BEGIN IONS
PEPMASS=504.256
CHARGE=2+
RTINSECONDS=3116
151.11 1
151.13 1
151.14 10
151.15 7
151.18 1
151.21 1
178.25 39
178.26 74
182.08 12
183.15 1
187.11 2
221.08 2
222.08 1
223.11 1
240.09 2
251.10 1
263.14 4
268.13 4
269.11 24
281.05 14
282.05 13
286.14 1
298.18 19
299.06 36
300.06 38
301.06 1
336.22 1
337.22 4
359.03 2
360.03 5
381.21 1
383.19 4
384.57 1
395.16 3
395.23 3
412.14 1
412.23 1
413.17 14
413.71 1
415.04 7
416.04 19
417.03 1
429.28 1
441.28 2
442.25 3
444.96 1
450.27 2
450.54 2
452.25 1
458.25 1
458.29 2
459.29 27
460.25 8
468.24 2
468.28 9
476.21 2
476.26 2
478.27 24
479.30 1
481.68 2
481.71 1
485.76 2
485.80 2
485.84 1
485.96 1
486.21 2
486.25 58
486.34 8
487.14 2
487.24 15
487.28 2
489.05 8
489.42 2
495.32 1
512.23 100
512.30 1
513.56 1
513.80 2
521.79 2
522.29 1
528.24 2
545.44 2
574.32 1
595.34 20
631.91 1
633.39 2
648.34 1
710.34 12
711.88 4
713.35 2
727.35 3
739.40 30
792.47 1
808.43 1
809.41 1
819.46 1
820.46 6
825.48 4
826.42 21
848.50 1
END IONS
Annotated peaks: 182.08 y1, 269.11 y2, 413.17 y4, 512.23 y5, 710.34 y7, 298.18 b3, 395.23 b4, 595.34 b6, 739.40 b8, 826.42 b9, 251.10 y2-H2O, 395.16 y4-H2O, 478.27 b5-H2O, 808.43 b9-H2O
Interpretation: SPLPTVGSSY
Chance of being right: 99%
PTMs: none
Molecular formula: C45H70N10O16
Theoretical neutral mass: 1006.4971 Da
Matched intensity: 36%
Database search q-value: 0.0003
From protein: Tensin-1 (TNS1, Q9HBL0)
Protein positions: 1239-1248
Taxon: Homo sapiens
Residues whose order the peaks leave open: S1-L3, G7-S8

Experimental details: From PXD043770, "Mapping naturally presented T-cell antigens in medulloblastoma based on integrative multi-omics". The specimen is from Homo sapiens. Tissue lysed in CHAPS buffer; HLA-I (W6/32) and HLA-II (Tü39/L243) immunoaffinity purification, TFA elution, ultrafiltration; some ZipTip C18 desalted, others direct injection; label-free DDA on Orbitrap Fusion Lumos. Sample preparation did not include digestion with a protease. Instrument: Orbitrap Fusion Lumos; fragmentation: CID.